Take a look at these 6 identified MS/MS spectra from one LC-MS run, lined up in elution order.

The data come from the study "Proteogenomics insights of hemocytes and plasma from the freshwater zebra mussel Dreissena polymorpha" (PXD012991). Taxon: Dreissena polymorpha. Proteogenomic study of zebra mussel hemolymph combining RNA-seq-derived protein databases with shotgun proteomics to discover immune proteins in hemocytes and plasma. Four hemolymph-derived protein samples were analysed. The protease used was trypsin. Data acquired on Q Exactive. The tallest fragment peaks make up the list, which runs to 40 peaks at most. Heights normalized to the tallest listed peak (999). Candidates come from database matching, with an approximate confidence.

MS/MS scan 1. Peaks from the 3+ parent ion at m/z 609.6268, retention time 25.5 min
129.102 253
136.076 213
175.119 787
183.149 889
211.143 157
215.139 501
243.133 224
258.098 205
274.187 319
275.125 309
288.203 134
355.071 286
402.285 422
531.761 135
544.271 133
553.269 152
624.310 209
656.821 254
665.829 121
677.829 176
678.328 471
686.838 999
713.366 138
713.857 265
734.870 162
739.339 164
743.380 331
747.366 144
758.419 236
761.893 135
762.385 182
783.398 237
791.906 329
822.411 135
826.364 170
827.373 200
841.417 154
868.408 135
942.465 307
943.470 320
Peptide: FGEHFLHHGTM[+15.9949]DVRK
ID confidence: fairly high, 90%
Monoisotopic mass: 1825.8682 Da | Precursor mass error: -5.3 ppm | Protein's organism: Dreissena polymorpha | Precursor neutral mass: 1825.859 Da
Peak assignments: 402.285 [y(3)], 943.470 [y(8)-NH3 13C], 942.465 [y(8)-NH3], 129.102 [y(1)-H2O], 758.419 [y(7)-CH4SO], 747.366 [y(12) 2+], 822.411 [y(7)], 868.408 [b(7)]

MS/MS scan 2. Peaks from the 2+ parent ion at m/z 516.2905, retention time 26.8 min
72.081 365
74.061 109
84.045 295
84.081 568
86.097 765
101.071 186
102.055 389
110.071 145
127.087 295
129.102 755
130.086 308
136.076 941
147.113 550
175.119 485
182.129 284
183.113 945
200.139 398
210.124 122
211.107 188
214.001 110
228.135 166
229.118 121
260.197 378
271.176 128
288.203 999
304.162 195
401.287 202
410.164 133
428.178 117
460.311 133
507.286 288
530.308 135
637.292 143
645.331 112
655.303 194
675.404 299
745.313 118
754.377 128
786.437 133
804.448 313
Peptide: QVESQTVLK
ID confidence: high, 99%
Monoisotopic mass: 1030.5659 Da | Precursor mass error: +0.6 ppm | Protein's organism: Dreissena polymorpha | Precursor neutral mass: 1030.566 Da
Peak assignments: 86.097 [immonium L/I], 129.102 [y(1)-H2O], 84.081 [immonium K-NH3], 147.113 [y(1)], 200.139 [a(2)], 102.055 [immonium E], 260.197 [y(2)], 72.081 [immonium V], 804.448 [y(7)], 130.086 [y(1)-NH3], 675.404 [y(6)], 84.045 [immonium E-H2O], 507.286 [precursor-H2O 2+], 655.303 [b(6)-H2O], 211.107 [b(2)-NH3], 101.071 [a(1)], 228.135 [b(2)], 786.437 [y(7)-H2O], 460.311 [y(4)], 754.377 [b(7)-H2O], 210.124 [b(2)-H2O], 74.061 [immonium T]

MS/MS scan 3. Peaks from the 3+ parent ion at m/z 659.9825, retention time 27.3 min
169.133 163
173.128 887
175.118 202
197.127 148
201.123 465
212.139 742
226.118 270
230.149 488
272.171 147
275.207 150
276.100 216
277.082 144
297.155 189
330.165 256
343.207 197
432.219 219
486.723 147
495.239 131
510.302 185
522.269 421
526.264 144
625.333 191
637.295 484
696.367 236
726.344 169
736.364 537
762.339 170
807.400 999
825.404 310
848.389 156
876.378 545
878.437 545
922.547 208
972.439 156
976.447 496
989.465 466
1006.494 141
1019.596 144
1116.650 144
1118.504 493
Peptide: VPQATQAEM[+15.9949]QAAVDSC[+57.0215]KK
ID confidence: high, 99%
Monoisotopic mass: 1976.9296 Da | Precursor mass error: -2.0 ppm | Protein's organism: Dreissena polymorpha | Precursor neutral mass: 1976.926 Da
Peak assignments: 807.400 [y(7)], 878.437 [y(8)], 736.364 [y(6)], 637.295 [y(5)], 989.465 [y(9)-NH3], 522.269 [y(4)], 825.404 [b(8)], 226.118 [internal PQ], 696.367 [b(7)], 276.100 [internal M[+15.9949]Q], 625.333 [b(6)], 297.155 [internal PQA], 169.133 [a(2)], 972.439 [b(9)], 275.207 [y(2)], 197.127 [b(2)], 277.082 [internal EM[+15.9949]], 526.264 [internal PQATQ], 1006.494 [y(9)], 495.239 [y(9)-NH3 2+]

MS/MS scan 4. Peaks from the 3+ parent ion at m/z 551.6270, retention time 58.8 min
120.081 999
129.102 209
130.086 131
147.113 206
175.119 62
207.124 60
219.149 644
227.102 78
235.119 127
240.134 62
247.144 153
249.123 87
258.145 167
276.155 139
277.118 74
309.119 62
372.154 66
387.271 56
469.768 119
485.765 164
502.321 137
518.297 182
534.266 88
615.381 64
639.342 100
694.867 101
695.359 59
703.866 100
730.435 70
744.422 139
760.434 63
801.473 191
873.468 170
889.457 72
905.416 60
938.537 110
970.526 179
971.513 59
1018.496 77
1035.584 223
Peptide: VFEGANPHAIDLLEK
ID confidence: high, 99%
Monoisotopic mass: 1651.8570 Da | Precursor mass error: +1.3 ppm | Precursor neutral mass: 1651.859 Da
Peak assignments: 120.081 [immonium F], 219.149 [a(2)], 1035.584 [y(9)], 129.102 [y(1)-H2O], 147.113 [y(1)], 801.473 [y(7)], 518.297 [y(9) 2+], 258.145 [y(2)-H2O], 247.144 [b(2)], 276.155 [y(2)], 502.321 [y(4)], 130.086 [y(1)-NH3], 235.119 [internal PH], 469.768 [y(8) 2+], 938.537 [y(8)], 694.867 [y(13)-H2O 2+], 639.342 [y(12) 2+], 703.866 [y(13) 2+], 534.266 [internal PHAID], 249.123 [internal FE-CO], 1018.496 [b(10)-H2O], 277.118 [internal FE], 730.435 [y(6)], 372.154 [internal EGAN], 207.124 [internal PH-CO], 905.416 [b(9)-H2O], 695.359 [y(13)-NH3 2+]

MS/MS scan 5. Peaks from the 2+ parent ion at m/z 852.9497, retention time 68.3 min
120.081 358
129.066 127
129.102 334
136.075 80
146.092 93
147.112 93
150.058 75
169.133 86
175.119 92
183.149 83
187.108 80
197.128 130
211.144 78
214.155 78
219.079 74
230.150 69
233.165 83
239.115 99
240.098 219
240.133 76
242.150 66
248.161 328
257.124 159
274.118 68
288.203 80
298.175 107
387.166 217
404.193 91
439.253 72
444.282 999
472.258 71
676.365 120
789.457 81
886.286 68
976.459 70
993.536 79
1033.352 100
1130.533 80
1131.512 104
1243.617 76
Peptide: QQFIEM[+15.9949]AGNLIPVTK
ID confidence: fairly high, 90%
Monoisotopic mass: 1703.8916 Da | Precursor mass error: -4.0 ppm | Protein's organism: Dreissena polymorpha | Precursor neutral mass: 1703.885 Da
Peak assignments: 444.282 [y(4)], 120.081 [immonium F], 129.102 [y(1)-H2O], 248.161 [y(2)], 240.098 [b(2)-NH3], 387.166 [b(3)-NH3], 257.124 [b(2)], 197.128 [internal PV], 129.066 [internal AG], 298.175 [internal PVT], 1131.512 [b(10)-NH3], 239.115 [b(2)-H2O], 147.112 [y(1)], 404.193 [b(3)], 169.133 [internal PV-CO], 183.149 [internal IP-CO], 1130.533 [b(10)-H2O], 211.144 [internal IP], 1243.617 [b(11)-H2O], 219.079 [internal M[+15.9949]A], 230.150 [y(2)-H2O]

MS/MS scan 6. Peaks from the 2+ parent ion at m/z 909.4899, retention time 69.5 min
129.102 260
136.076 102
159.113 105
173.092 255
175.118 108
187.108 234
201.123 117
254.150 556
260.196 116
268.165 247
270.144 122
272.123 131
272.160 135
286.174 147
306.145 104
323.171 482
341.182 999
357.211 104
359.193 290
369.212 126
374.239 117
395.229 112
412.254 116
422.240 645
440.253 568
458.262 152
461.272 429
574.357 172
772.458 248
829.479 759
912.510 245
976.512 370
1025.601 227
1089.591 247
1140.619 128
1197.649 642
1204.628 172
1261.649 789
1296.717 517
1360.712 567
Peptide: ATVSVVGDIM[+15.9949]GPTLSNLK
ID confidence: high, 99%
Monoisotopic mass: 1816.9605 Da | Precursor mass error: +2.6 ppm | Protein's organism: Dreissena polymorpha | Precursor neutral mass: 1816.965 Da
Peak assignments: 341.182 [b(4)-H2O], 1261.649 [y(12)], 829.479 [y(8)], 1197.649 [y(12)-CH4SO], 440.253 [b(5)-H2O], 1360.712 [y(13)], 254.150 [b(3)-H2O], 1296.717 [y(13)-CH4SO], 461.272 [y(4)], 976.512 [y(9)], 359.193 [b(4)], 129.102 [y(1)-H2O], 173.092 [b(2)], 772.458 [y(7)], 268.165 [internal VSV-H2O], 1089.591 [y(10)], 912.510 [y(9)-CH4SO], 187.108 [internal VS], 1025.601 [y(10)-CH4SO], 1204.628 [y(11)], 574.357 [y(5)], 458.262 [b(5)], 286.174 [internal VSV], 272.160 [b(3)], 272.123 [internal VGD], 1140.619 [y(11)-CH4SO], 369.212 [internal GPTL], 201.123 [internal TV], 374.239 [y(3)], 260.196 [y(2)], 159.113 [internal VS-CO], 357.211 [y(3)-NH3]